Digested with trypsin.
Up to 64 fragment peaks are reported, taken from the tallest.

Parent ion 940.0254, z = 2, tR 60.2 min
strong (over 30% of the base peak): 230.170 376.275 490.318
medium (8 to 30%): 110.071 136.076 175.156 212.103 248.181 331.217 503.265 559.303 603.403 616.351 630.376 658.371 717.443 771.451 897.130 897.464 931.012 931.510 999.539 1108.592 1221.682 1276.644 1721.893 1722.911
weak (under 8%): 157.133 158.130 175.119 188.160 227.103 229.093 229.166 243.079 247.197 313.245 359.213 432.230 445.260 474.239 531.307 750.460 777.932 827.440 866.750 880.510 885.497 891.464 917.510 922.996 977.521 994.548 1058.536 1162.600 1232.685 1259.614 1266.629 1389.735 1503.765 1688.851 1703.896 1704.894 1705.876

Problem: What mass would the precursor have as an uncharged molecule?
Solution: 1878.036 Da [(m/z − 1.00728) × 2].

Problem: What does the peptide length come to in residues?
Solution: 12 residues in total.

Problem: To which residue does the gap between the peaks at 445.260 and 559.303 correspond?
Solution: Gap of 114.043 observed, consistent with residue mass 114.043 for asparagine (N).

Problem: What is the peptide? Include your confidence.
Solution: (+229.16)-TNNVINNYNINK(+229.16) (almost certain, 99%)

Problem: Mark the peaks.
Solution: 136.08 = imm(Y), 229.09 = internal-NN, 230.17 = whole tag, 331.22 = b1, 376.28 = y1, 445.26 = b2, 490.32 = y2, 531.31 = a3, 559.30 = b3, 603.40 = y3, 630.38 = a4, 658.37 = b4, 717.44 = y4, 771.45 = b5, 880.51 = y5, 885.50 = b6, 931.01 = prec-H2O^2+, 931.51 = prec-NH3^2+, 977.52 = y6-NH3, 994.55 = y6, 999.54 = b7, 1108.59 = y7, 1162.60 = b8, 1221.68 = y8, 1259.61 = b9-NH3, 1276.64 = b9, 1389.74 = b10, 1503.77 = b11

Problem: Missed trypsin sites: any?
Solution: Missed cleavages: none.

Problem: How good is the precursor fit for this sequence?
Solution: Calculated m/z 940.0255 implies an error of -0.1 ppm.

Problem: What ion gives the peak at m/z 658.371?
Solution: Peak m/z 658.371 -> b4: the first 4 residues (TNNV), charge 1+.

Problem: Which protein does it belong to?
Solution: Swt1-like HEPN domain-containing protein (PF3D7_1364000, A0A5K1K9G3), residues 377 to 388.